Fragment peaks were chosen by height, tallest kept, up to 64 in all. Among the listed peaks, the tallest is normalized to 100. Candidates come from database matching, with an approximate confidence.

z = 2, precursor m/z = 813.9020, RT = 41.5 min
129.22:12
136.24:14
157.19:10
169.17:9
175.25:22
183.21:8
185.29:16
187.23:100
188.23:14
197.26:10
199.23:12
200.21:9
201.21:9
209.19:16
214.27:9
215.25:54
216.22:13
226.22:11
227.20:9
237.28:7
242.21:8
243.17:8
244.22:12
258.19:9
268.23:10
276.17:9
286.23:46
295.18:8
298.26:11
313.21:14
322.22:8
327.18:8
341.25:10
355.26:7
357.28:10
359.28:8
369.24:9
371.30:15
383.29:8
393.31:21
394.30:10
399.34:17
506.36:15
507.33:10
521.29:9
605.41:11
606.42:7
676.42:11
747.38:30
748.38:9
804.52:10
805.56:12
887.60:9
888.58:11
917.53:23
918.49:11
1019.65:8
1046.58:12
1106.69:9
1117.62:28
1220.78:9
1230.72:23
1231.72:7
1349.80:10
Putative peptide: TIENSM[Oxidation]MQAVIAFR 0.80; or TIENSMM[Oxidation]QAVIAFR 0.15
Source protein: Larval-specific very high density lipoprotein precursor (726182, A0A7M6UWP8)
Measured neutral mass: 1625.789 Da
Fragment matches (top candidate): y1 = 175.25, y2 = 322.22, y3 = 393.31, y4 = 506.36, y5 = 605.41, y6 = 676.42, y7 = 804.52, b2 = 215.25, y1-H2O = 157.19, b2-H2O = 197.26, a2 = 187.23

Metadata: Organism: Apis mellifera. Peptides were generated by digestion with trypsin. The instrument in this experiment was Orbitrap Exploris 240; ions were fragmented by HCD. Fragments were measured at unit resolution, so match them within 0.5 m/z.